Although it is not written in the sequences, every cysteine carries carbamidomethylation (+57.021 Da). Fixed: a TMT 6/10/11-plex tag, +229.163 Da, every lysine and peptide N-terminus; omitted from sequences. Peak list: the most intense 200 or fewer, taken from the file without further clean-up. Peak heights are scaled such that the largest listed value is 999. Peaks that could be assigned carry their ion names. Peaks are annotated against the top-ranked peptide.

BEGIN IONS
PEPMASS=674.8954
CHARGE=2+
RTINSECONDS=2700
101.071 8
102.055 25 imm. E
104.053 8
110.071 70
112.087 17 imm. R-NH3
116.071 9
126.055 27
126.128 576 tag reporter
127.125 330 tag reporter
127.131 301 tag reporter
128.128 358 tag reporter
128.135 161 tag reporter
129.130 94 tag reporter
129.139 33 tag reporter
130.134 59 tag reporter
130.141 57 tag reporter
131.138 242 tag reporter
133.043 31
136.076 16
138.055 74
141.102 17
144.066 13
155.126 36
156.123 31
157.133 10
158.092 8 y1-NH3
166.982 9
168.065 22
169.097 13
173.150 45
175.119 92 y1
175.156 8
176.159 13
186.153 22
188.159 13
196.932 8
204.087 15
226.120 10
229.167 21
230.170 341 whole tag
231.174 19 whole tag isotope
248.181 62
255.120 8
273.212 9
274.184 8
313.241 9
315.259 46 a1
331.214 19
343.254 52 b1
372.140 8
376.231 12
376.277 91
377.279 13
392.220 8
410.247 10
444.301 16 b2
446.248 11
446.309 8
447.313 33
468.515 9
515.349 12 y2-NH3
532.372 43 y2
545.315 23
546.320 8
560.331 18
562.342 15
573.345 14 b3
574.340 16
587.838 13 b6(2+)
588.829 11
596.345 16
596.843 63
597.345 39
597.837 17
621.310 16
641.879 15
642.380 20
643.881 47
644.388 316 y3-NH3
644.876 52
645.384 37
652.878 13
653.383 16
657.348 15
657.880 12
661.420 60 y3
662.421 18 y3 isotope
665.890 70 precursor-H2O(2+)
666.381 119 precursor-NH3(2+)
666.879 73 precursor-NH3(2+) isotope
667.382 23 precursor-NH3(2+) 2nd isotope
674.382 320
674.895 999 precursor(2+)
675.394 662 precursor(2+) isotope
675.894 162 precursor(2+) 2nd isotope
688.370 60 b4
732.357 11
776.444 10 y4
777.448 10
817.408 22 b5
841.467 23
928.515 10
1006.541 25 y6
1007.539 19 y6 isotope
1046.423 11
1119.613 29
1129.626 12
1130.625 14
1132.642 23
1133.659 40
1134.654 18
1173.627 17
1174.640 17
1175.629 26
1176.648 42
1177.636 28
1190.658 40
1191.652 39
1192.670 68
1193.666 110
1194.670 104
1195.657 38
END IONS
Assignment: LTEDEKR - secure
Calculated mass: 1347.7764 Da
Mass error: -0.1 ppm
Share of listed intensity explained: 70%
Bonds covered: 6 of 6
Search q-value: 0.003
Precursor neutral mass: 1347.776 Da

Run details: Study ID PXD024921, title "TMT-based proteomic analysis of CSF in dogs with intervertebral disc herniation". The biological material was derived from Canis lupus familiaris. Experimental condition: material: cerebrospinal fluid; multiplexed groups: intervertebral disc herniation and healthy control, with pooled internal standard. Proteolytic enzyme: trypsin. Note that the instrument was Q Exactive Plus.